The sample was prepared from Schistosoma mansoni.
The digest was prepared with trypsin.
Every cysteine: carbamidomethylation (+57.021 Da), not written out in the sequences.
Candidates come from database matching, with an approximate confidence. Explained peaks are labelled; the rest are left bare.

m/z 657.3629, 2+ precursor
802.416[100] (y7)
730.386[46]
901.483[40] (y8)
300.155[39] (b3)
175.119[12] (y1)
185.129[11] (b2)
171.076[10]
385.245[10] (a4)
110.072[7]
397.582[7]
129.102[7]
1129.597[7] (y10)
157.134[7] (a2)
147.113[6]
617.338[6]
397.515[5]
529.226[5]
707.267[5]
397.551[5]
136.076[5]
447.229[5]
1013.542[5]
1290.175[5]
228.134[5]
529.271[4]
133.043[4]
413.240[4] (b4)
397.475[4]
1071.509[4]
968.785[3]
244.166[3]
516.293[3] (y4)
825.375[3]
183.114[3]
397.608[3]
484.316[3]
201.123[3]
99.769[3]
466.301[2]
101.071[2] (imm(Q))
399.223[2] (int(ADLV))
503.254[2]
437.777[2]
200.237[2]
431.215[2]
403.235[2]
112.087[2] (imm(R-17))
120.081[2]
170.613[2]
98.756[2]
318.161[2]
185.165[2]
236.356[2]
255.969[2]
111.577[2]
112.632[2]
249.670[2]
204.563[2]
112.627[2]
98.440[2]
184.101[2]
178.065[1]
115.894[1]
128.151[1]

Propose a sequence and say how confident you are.
LADLVATNQNVR, 98%

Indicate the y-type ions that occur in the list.
y1, y4, y7, y8 and y10.

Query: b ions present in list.
b2, b3 and b4.

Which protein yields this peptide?
Nucleoporin NDC1 (A0A5K4F9X1), residues 292 to 303.